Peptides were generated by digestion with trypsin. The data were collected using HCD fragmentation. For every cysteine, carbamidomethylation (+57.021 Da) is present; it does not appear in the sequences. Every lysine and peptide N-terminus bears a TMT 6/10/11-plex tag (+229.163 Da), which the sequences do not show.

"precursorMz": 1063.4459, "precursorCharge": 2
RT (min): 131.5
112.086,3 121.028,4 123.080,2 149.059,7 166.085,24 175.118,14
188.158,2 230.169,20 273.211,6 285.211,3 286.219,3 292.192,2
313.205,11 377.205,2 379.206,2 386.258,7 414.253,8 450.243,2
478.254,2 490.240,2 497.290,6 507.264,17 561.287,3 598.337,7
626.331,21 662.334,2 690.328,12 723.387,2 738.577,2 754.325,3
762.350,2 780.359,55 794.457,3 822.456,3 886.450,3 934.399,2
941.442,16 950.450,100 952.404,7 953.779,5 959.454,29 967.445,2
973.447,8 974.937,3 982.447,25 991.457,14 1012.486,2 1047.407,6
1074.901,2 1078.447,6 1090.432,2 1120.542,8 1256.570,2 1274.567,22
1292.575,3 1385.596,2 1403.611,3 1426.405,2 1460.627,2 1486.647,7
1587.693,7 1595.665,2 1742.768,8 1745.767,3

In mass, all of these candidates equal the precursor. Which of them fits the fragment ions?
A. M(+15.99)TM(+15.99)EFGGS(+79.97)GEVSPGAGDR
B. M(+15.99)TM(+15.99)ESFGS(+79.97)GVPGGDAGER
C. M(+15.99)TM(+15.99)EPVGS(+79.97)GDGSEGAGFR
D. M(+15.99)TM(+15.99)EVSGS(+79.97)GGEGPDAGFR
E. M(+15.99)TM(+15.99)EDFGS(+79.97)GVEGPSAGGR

Candidate C.

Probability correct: 99%
Annotated peaks: {"y1": 175.118, "y3": 379.206, "y4": 450.243, "y5": 507.264, "y8": 780.359, "y10": 952.404, "b1": 377.205, "b2": 478.254, "b4": 754.325, "b6": 950.450, "y5-NH3": 490.240, "y8-H2O": 762.350, "y10-H2O": 934.399, "y12-H3PO4": 1078.447, "y14-H3PO4": 1274.567, "y15-H3PO4": 1403.611, "b2-CH4SO": 414.253, "b3-CH4SO": 561.287, "b4-CH4SO": 690.328, "b6-CH4SO": 886.450, "imm(R-NH3)": 112.086, "intact tag": 230.169}